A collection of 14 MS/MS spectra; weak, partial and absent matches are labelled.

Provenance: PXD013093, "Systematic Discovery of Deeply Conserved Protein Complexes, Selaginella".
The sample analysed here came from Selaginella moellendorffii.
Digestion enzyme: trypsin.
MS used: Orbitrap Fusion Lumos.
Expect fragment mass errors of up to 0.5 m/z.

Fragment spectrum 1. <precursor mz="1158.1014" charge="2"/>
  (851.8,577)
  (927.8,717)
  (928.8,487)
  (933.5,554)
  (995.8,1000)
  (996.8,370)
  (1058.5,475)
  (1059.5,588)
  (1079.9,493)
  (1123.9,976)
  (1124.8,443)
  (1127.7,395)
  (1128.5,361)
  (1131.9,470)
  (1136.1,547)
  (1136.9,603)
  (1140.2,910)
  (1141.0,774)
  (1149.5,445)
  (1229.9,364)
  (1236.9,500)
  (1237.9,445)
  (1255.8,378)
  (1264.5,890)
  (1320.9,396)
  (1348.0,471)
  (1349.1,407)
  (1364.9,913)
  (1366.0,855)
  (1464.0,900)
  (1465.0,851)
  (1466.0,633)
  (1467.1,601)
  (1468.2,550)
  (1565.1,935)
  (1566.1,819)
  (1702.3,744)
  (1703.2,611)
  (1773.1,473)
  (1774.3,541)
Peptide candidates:
#1 TVQDVAHTVQLQFNNAVGAFR (confidence 99%)
Mass error: +2.8 ppm | Bond coverage: 9 of 20
Fragment ions: 995.8 y9 | 1123.9 y10 | 1236.9 y11 | 1364.9 y12 | 1464.0 y13 | 1565.1 y14 | 1702.3 y15 | 851.8 y15^2 | 1773.1 y16 | 1058.5 y19^2 | 1079.9 b10 | 1320.9 b12 | 1149.5 prec-18^2 | 996.8 y9+i | 1124.8 y10+i | 1237.9 y11+i | 1366.0 y12+i | 1465.0 y13+i | 1566.1 y14+i | 1703.2 y15+i | 1774.3 y16+i

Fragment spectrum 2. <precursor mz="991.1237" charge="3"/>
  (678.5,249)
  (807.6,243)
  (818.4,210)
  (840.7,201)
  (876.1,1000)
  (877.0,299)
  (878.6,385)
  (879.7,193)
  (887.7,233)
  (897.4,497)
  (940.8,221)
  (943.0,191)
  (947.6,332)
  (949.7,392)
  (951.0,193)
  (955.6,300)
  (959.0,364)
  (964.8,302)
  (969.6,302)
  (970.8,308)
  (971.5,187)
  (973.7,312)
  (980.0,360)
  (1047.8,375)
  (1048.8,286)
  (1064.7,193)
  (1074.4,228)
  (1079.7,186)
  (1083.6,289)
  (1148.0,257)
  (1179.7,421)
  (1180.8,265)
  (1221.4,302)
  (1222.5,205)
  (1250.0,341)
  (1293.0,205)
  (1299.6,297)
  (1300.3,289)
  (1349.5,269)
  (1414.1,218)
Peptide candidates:
#1 EEEQQQHAVEDVEQLDDAAEFGVVEK (confidence 90%)
Mass error: +4.2 ppm | Bond coverage: 11 of 25
Fragment ions: 678.5 y6 | 807.6 y7 | 878.6 y8 | 949.7 y9 | 1064.7 y10 | 1179.7 y11 | 1293.0 y23^2 | 1079.7 b9 | 840.7 b14^2 | 1047.8 b18^2 | 1148.0 b20^2 | 1221.4 b21^2 | 1250.0 b22^2 | 1074.4 b19-18^2 | 879.7 y8+i | 1180.8 y11+i

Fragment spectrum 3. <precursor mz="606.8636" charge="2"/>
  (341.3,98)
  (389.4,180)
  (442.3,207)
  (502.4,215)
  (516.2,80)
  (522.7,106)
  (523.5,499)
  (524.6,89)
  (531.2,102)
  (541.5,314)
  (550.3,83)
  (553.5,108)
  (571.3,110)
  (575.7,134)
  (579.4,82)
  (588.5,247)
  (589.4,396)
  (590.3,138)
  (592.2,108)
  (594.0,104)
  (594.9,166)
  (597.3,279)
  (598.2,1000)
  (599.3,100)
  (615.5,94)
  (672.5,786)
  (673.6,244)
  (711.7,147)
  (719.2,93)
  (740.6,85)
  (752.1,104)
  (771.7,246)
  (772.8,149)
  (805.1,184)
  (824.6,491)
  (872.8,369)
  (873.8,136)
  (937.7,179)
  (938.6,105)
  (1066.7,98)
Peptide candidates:
#1 [+42.0106]-ANLTVGLILEK (confidence 99%)
Mass error: +0.1 ppm | Bond coverage: 8 of 10
Fragment ions: 389.4 y3 | 502.4 y4 | 615.5 y5 | 672.5 y6 | 771.7 y7 | 872.8 y8 | 341.3 b3 | 442.3 b4 | 824.6 b8 | 937.7 b9 | 1066.7 b10 | 523.5 b5-18 | 541.5 b5 or y10-18^2 | 598.2 prec-18^2 | 524.6 b5-18+i | 673.6 y6+i | 772.8 y7+i | 873.8 y8+i | 938.6 b9+i

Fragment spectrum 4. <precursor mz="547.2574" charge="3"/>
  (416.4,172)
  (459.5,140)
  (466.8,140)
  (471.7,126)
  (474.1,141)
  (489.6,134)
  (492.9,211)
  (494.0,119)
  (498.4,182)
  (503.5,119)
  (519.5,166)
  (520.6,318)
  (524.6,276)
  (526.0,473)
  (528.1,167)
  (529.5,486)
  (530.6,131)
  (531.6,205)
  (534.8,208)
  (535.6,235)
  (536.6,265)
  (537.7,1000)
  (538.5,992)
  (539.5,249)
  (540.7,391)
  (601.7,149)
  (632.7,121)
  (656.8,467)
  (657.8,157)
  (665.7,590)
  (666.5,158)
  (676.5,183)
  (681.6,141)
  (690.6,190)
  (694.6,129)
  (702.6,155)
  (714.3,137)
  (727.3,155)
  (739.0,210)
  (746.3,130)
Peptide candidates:
#1 YM[+15.9949]QEIQEAATHFR (confidence 98%)
Mass error: +2.6 ppm | Bond coverage: 4 of 12
Fragment ions: 416.4 y7^2 | 665.7 y11^2 | 739.0 y12^2 | 540.7 b9^2

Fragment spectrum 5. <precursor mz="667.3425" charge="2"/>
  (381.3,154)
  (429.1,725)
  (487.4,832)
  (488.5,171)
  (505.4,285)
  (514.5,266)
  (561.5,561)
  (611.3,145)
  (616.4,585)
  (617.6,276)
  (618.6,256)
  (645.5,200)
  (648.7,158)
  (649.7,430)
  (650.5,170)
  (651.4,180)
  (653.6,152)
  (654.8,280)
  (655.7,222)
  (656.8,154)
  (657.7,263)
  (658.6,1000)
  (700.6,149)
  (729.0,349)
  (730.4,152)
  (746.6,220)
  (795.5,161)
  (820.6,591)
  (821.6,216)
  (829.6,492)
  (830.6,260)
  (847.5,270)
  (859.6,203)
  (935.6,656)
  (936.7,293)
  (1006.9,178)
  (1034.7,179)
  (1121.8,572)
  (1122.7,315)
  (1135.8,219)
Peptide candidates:
#1 LVSVDGFEPSQR (confidence 99%)
Mass error: +2.3 ppm | Bond coverage: 6 of 11
Fragment ions: 487.4 y4 | 616.4 y5 | 820.6 y7 | 935.6 y8 | 1034.7 y9 | 1121.8 y10 | 561.5 y10^2 | 514.5 b5 | 847.5 b8 | 381.3 b4-18 | 829.6 b8-18 | 658.6 prec-18^2 | 488.5 y4+i | 617.6 y5+i | 821.6 y7+i | 830.6 b8-18+i | 936.7 y8+i | 1122.7 y10+i

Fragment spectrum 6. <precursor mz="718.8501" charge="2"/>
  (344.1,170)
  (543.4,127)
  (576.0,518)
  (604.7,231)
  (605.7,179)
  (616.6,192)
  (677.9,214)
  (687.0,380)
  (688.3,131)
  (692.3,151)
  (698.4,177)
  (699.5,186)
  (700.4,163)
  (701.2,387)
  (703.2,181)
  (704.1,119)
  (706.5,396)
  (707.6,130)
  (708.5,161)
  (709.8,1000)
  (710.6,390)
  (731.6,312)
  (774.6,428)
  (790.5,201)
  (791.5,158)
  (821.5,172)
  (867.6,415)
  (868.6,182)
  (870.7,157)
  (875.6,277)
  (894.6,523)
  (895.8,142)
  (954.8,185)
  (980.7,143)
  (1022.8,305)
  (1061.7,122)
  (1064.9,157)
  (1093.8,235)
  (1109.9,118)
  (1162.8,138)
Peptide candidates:
#1 DEVAQYDPTTGLK (confidence 90%)
Mass error: +1.8 ppm | Bond coverage: 5 of 12
Fragment ions: 616.6 y6 | 731.6 y7 | 894.6 y8 | 1022.8 y9 | 1093.8 y10 | 344.1 b3 | 543.4 b5 | 706.5 b6 | 821.5 b7 | 709.8 prec-18^2 | 707.6 b6+i | 895.8 y8+i

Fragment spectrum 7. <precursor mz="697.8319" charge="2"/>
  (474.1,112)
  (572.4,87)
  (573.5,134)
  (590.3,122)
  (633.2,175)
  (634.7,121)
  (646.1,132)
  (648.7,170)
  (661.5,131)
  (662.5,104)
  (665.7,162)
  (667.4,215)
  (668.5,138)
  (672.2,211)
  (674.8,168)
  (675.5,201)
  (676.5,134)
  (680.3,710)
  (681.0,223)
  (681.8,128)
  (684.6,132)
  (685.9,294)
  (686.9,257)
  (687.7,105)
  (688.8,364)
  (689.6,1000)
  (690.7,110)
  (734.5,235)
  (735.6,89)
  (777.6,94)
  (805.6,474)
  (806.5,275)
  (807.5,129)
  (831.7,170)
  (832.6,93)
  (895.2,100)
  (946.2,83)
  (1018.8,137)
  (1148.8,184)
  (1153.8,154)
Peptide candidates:
#1 FGTANVASANEDAK (confidence 60%)
#2 another sequence or form (confidence 40%)
Fragment ions: 734.5 y7 | 805.6 y8 | 1018.8 y10 | 590.3 b6 | 661.5 b7 | 572.4 b6-18 | 573.5 b6-17 | 688.8 prec-18^2 | 735.6 y7+i | 806.5 y8+i

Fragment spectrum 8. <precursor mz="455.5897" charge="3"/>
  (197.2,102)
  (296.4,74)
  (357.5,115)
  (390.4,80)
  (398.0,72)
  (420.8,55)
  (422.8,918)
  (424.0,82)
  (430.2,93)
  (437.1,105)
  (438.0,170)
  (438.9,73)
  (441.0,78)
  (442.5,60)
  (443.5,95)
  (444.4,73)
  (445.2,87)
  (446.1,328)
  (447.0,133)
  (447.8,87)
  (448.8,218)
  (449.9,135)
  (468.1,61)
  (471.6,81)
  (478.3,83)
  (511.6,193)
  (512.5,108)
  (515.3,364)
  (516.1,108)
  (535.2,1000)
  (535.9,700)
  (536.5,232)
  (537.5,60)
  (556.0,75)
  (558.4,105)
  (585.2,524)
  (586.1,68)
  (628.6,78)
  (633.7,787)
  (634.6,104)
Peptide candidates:
#1 VPVPLVSSHHHR (confidence 99%)
Mass error: -0.0 ppm | Bond coverage: 4 of 11
Fragment ions: 430.2 y7^2 | 535.2 y9^2 | 357.5 y9^3 | 585.2 y10^2 | 633.7 y11^2 | 422.8 y11^3 | 296.4 b3 | 197.2 b2 or b4^2 | 390.4 b8^2 or y10^3

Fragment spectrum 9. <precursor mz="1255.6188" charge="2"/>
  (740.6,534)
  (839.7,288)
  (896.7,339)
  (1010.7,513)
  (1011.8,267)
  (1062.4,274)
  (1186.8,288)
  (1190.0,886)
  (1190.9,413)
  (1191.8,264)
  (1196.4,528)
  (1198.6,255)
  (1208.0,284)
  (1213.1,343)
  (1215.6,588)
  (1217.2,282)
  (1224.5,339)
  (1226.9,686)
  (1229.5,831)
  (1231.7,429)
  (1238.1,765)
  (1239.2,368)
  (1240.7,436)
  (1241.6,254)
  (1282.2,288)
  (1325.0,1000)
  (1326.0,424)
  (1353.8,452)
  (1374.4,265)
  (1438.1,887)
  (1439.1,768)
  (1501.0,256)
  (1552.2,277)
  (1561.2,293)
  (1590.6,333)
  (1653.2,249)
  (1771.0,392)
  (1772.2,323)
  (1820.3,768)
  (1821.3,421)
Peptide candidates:
#1 VVEM[+15.9949]DTPATLLANENGVFTGM[+15.9949]IR (confidence 90%)
Mass error: +1.5 ppm | Bond coverage: 7 of 22
Fragment ions: 740.6 y6 | 839.7 y7 | 896.7 y8 | 1010.7 y9 | 1325.0 y12 | 1438.1 y13 | 1820.3 y17 | 1186.8 b11 | 1501.0 b14 | 1771.0 b17 | 1011.8 y9+i | 1326.0 y12+i | 1439.1 y13+i | 1772.2 b17+i | 1821.3 y17+i

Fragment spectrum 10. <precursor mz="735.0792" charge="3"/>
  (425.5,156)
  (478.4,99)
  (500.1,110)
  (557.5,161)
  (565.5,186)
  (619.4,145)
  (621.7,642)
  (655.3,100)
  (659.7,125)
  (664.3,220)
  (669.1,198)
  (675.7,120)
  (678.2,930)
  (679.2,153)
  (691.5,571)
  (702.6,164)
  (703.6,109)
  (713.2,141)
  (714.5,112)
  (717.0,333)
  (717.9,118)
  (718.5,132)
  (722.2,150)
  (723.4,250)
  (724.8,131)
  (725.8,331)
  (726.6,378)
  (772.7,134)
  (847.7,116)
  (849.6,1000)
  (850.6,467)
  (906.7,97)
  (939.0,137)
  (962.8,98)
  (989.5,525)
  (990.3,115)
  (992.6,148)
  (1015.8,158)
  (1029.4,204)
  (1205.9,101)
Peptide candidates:
#1 LITGHLHLLDQLPNQSLYK (confidence 99%)
Mass error: -0.1 ppm | Bond coverage: 7 of 18
Fragment ions: 849.6 y7 | 425.5 y7^2 | 962.8 y8 | 500.1 b9^2 | 557.5 b10^2 | 621.7 b11^2 | 678.2 b12^2 | 726.6 b13^2 | 847.7 b15^2 | 565.5 b15^3 | 1029.4 b18^2 | 659.7 y11^2 or y17^3 | 850.6 y7+i

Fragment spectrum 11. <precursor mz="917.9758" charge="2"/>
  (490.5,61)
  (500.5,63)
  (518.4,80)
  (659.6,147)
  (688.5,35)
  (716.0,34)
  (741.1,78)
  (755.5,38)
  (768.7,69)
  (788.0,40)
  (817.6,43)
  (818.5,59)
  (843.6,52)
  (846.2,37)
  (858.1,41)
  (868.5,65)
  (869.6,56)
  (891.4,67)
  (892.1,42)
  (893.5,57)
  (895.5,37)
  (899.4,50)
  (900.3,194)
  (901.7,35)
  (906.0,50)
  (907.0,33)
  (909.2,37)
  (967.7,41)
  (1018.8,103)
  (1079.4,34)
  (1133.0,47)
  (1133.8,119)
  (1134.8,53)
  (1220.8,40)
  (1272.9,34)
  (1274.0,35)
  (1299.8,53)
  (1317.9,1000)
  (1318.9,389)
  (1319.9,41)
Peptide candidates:
#1 LFGSLPSDGTTAADLIEK (confidence 90%)
Mass error: +0.6 ppm | Bond coverage: 6 of 17
Fragment ions: 688.5 y6 | 1018.8 y10 | 1133.8 y11 | 1220.8 y12 | 1317.9 y13 | 659.6 y13^2 | 716.0 y14^2 | 518.4 b5 | 817.6 b8 | 843.6 y8-17 | 1299.8 y13-18 | 500.5 b5-18 | 490.5 a5 | 909.2 prec-18^2 | 1134.8 y11+i | 1318.9 y13+i

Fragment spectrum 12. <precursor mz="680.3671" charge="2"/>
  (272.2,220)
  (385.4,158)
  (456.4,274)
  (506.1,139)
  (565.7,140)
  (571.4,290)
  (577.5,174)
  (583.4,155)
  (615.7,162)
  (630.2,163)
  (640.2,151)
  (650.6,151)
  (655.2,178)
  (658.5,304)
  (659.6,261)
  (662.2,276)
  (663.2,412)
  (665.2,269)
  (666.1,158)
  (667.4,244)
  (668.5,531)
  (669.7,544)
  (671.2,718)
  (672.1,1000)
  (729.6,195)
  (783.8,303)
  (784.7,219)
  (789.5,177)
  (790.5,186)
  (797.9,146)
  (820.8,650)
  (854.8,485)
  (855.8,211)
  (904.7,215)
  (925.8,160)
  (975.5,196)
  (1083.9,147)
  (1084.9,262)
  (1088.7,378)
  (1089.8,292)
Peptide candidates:
#1 FEASAAVIDALPR (confidence 99%)
Mass error: +0.2 ppm | Bond coverage: 6 of 12
Fragment ions: 272.2 y2 | 385.4 y3 | 456.4 y4 | 571.4 y5 | 783.8 y7 | 854.8 y8 | 577.5 b6 | 789.5 b8 | 904.7 b9 | 975.5 b10 | 1088.7 b11 | 658.5 b7-18 | 671.2 prec-18^2 | 855.8 y8+i | 1089.8 b11+i

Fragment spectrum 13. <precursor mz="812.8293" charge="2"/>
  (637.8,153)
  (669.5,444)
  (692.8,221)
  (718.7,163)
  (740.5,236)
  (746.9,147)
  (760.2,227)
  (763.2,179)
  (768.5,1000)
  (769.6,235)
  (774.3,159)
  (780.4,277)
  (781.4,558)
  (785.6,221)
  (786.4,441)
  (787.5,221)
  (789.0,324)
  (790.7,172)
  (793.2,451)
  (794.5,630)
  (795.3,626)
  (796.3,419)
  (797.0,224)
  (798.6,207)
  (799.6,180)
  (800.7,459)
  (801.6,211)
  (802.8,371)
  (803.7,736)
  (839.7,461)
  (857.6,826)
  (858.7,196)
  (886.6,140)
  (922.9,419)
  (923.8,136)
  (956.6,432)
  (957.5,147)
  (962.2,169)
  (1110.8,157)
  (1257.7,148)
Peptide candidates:
#1 HESDTVVAGDVM[+15.9949]DM[+15.9949]S (confidence 90%)
Mass error: +2.9 ppm | Bond coverage: 5 of 14
Fragment ions: 786.4 y7 | 857.6 y8 | 956.6 y9 | 669.5 b6 | 768.5 b7 | 839.7 b8 | 1110.8 b11 | 1257.7 b12 | 769.6 b7+i | 787.5 y7+i | 858.7 y8+i | 957.5 y9+i

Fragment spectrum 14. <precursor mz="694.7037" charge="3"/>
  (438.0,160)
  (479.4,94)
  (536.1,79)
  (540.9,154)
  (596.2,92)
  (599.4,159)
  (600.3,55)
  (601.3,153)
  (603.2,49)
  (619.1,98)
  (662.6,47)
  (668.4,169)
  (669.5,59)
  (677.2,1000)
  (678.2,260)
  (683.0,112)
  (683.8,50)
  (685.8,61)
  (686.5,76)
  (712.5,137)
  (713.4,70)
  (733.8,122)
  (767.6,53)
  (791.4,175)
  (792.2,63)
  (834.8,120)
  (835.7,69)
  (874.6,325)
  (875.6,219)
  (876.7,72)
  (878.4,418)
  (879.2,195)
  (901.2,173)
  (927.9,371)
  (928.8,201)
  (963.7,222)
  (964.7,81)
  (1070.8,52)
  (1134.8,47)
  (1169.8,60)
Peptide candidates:
#1 EVVSSDLPGKPVPTDAITEK (confidence 90%)
Mass error: +0.0 ppm | Bond coverage: 8 of 19
Fragment ions: 874.6 y8 | 438.0 y8^2 | 536.1 y10^2 | 677.2 y13^2 | 733.8 y14^2 | 791.4 y15^2 | 834.8 y16^2 | 878.4 y17^2 | 927.9 y18^2 | 712.5 b7-18 | 713.4 b7-18+i | 875.6 y8+i